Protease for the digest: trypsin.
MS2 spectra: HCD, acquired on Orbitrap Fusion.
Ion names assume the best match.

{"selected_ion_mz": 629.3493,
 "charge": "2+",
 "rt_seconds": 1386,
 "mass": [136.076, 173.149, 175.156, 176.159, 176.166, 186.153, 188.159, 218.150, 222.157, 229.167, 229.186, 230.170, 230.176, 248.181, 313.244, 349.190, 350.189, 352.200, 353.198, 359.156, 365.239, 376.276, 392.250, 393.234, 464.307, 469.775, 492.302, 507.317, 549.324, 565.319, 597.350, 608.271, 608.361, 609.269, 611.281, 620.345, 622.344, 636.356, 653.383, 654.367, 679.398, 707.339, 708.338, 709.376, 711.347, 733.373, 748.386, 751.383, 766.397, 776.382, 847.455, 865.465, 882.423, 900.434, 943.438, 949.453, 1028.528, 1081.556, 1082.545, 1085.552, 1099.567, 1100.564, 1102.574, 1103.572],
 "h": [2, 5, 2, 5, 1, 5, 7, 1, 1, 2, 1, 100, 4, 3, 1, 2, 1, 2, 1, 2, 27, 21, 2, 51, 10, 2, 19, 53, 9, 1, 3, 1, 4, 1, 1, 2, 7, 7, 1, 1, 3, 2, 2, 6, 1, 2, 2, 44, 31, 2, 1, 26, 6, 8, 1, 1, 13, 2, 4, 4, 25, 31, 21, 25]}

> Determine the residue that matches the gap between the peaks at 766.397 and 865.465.
Spacing 99.068 -> valine (V), residue mass 99.068.

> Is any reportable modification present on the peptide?
Yes, record a TMT 6/10/11-plex tag on the N-terminus and a TMT 6/10/11-plex tag on K7.

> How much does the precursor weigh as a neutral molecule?
A neutral mass of 1256.684 Da follows from (m/z − 1.00728) × 2.

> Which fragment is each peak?
230.17: whole tag; 507.32: y2; 393.23: b1; 751.38: b5; 766.40: y5; 365.24: a1; 865.47: y6; 376.28: y1; 492.30: b2; 464.31: a2; 549.32: b3; 636.36: b4; 622.34: y3; 709.38: y4; 882.42: b6; 608.36: a4; 620.35: precursor-H2O^2; 359.16: VGSD internal; 748.39: y5-H2O; 136.08: Imm-Y; 733.37: b5-H2O; 847.46: y6-H2O

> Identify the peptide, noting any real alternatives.
(+229.16)-YVGSDMK(+229.16)
How sure: 0.99

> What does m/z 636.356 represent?
The signal at m/z 636.356 corresponds to b4, namely the first 4 residues (YVGS), charge 1+.

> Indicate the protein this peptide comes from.
Prolow-density lipoprotein receptor-related protein 1 (Lrp1, G3V928), residues 2449 to 2455.